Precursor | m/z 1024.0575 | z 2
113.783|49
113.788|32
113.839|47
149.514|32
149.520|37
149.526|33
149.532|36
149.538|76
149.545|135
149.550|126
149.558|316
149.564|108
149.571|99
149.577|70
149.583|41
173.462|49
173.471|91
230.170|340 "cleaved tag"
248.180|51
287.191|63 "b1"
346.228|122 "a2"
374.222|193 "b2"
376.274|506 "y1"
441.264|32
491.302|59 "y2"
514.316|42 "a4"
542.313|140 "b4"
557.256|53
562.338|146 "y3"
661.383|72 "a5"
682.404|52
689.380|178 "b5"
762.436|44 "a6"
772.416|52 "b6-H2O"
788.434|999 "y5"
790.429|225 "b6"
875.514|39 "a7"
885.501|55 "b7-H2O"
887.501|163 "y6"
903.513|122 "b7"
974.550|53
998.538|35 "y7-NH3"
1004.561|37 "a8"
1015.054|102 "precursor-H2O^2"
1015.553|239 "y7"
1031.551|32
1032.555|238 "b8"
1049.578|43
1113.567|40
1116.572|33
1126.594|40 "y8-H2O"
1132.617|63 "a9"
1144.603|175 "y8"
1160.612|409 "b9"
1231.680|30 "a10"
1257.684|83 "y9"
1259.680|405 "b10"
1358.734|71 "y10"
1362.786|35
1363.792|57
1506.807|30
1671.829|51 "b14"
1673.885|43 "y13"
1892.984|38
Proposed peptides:
- [TMT6plex]-GSPAFTIEQVPEADK[TMT6plex] [99%]
Elemental formula: C86[13C]8H149N19[15N]2O29
Explained intensity: 74%
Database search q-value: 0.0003
Taxon: Chaetomium thermophilum
Observed mass: 2046.100 Da
Order not shown by the fragments: P3-A4, P11-E12

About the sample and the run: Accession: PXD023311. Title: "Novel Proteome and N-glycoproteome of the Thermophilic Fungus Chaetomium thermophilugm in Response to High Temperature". Sampled organism(s): Thermochaetoides thermophila. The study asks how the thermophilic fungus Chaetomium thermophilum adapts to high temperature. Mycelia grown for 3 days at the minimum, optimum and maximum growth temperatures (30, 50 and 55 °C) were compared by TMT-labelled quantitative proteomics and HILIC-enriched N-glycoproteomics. The sample: strain: CGMCC 3.17990; material: mycelium; medium: CCM medium; time: 3 days growth; temperature: 30, 50 and 55 °C mixed in one TMT set; fraction: 11. Peptides were produced with trypsin as the protease. Data were collected with HCD fragmentation on Q Exactive Plus.